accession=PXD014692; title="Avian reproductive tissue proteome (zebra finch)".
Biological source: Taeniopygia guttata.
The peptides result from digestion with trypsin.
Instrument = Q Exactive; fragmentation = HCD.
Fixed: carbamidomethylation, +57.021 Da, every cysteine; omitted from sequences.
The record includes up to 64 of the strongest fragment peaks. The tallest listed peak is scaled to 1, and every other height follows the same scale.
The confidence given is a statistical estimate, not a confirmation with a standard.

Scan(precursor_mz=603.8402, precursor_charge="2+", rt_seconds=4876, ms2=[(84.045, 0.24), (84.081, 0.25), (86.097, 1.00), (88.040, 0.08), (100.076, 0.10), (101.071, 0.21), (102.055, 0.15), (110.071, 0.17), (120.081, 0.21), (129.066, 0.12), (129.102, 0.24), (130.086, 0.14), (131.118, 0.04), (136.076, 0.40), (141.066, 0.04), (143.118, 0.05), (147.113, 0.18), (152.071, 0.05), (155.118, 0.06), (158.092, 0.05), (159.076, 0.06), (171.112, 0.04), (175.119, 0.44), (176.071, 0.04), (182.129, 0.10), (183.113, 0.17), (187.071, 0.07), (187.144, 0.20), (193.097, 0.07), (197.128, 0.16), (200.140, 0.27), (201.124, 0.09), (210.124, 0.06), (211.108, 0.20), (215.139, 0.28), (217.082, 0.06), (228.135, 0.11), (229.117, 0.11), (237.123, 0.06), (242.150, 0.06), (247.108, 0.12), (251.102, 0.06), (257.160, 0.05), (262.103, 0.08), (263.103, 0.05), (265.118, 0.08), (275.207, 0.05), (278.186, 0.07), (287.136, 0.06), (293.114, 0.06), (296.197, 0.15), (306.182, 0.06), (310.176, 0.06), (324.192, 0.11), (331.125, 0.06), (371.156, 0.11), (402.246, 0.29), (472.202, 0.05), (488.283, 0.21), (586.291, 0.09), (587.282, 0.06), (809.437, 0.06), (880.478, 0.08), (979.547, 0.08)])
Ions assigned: y1 +K (147.113); y7 (809.437); y8 +A (880.478); y9 +V (979.547); b2 +QV (228.135); y1-H2O (129.102); y1-NH3 (130.086); b2-H2O (210.124); b2-NH3 (211.108); b3-NH3 (310.176); a1 (101.071); a2 (200.140); immonium E-H2O (84.045); immonium K-NH3 (84.081); immonium L/I (86.097); immonium E (102.055); immonium Y (136.076)
Suggested sequence: QVVASAYEVIK
Probability correct: 90%
Mods: none
Elemental formula: C55H91N13O17
Calculated monoisotopic mass: 1205.6656 Da
Mass error: +0.2 ppm
Explained intensity: 44%
Bond coverage: 4 of 10
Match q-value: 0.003
Order taken from the database: Q1-V2, S5-I10